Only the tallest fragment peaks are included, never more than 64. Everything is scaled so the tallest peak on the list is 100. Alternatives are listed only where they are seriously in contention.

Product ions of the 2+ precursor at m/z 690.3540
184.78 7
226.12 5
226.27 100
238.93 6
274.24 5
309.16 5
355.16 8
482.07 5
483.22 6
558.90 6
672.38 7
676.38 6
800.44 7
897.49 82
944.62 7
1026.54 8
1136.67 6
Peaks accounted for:
672.38: y8
800.44: y10 +GA
897.49: y11 +P
1026.54: y12 +E
226.12: b3 +AGP
483.22: b6 +GAE
355.16: internal PGAE
Ranked matches:
  AGPGAEPGAAAAAAAAR (probable, 90%)
PTMs: none | Elemental formula: C57H94N20O20 | Calculated monoisotopic mass: 1378.6953 Da | Error: -1.4 ppm | Explained intensity: 45% | Source protein: Uncharacterized protein (CHLRE_17g712300v5, A0A2K3CPR2) | Location: 918-934 | Residues whose order the peaks leave open: A1-P3, G4-A5, G8-A9, A10-R17

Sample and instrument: Species in the dataset: Synechocystis sp. PCC 6803 and Chlamydomonas reinhardtii. Experimental condition: extract: co-immunoprecipitation eluate, in-gel trypsin digest. Cleavage enzyme: trypsin. The peptide ions were fragmented by HCD.